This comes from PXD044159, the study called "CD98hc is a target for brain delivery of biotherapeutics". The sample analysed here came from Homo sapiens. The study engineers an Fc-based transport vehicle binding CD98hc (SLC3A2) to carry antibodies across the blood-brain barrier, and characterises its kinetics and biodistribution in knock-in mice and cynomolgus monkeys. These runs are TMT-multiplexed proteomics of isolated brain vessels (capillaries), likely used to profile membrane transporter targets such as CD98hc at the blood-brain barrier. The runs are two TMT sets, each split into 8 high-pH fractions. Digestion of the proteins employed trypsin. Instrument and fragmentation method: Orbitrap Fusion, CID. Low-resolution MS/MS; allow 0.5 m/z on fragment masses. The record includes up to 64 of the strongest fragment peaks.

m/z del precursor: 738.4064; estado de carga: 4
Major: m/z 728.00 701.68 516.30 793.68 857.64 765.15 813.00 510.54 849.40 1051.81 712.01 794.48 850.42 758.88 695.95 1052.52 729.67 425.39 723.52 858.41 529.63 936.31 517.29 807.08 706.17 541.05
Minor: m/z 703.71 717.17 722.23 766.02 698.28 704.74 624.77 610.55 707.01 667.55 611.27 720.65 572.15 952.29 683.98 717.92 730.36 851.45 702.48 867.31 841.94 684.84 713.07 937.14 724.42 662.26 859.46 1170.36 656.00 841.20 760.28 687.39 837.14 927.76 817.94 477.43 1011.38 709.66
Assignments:
* 849.40 = y9
* 425.39 = y9^2
* 765.15 = y13^2
* 510.54 = y13^3
* 793.68 = y14^2
* 857.64 = y15^2
* 936.31 = y16^2
* 516.30 = b4
* 712.01 = b13^2
* 1051.81 = b17^2
* 701.68 = b17^3
* 517.29 = b4 M+1
What it could be: {"[TMT6plex]-ASGAPPGGQQR[Deamidated]QGPPQK[TMT6plex]PPGPAGPTR": 0.25, "[TMT6plex]-ASGAPPGGQQ[Deamidated]RQGPPQK[TMT6plex]PPGPAGPTR": 0.20, "[TMT6plex]-ASGAPPGGQQRQ[Deamidated]GPPQK[TMT6plex]PPGPAGPTR": 0.20, "[TMT6plex]-ASGAPPGGQ[Deamidated]QRQGPPQK[TMT6plex]PPGPAGPTR": 0.20}
The peaks do not settle the modification site.
Protein: Synapsin-1 (SYN1, P17600)
Position in protein: 577-602